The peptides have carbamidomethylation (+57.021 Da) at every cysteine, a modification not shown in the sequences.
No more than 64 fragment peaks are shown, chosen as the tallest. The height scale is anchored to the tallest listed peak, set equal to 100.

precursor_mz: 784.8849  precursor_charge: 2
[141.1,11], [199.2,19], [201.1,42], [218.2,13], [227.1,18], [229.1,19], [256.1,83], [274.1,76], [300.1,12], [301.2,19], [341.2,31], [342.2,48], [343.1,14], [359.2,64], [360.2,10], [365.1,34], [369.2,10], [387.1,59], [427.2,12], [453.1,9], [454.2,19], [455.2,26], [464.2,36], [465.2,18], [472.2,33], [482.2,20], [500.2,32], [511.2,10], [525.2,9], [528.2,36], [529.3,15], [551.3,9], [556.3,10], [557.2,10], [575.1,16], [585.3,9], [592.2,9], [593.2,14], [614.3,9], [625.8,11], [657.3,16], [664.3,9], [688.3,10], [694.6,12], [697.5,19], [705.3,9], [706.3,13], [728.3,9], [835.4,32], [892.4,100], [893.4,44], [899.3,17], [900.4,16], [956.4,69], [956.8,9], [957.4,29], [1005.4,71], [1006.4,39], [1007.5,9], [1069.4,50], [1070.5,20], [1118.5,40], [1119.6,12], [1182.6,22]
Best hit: GTDIILGGNAEYM[+15.9949]AK - 99%
Modified residues: oxidation on M13
Intensity explained: 43%
Protein: Protein translocase subunit SecA (secA, Q10VW7)
Residues: 497-511
Precursor neutral mass: 1567.755 Da
Stretches of unproven order: G1-D3, G8-N9, A14-K15
Fragment ions: b2-18 at 141.1, y2 at 218.2, b3-18 at 256.1, b3 at 274.1, a4 at 359.2, y3 at 365.1, b4-18 at 369.2, b4 at 387.1, a5 at 472.2, b5-18 at 482.2, b5 at 500.2, y4-17 at 511.2, y4 at 528.2, y4 13C at 529.3, a6 at 585.3, y5 at 657.3, y6 at 728.3, y8 at 899.3, y9 at 956.4, y10 at 1069.4, y10 13C at 1070.5, y11 at 1182.6

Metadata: Sample organism: Trichodesmium erythraeum IMS101. Experimental condition: strain: IMS101. Digestion of the proteins employed trypsin. MS used: Orbitrap Fusion. Expect fragment mass errors of up to 0.5 m/z.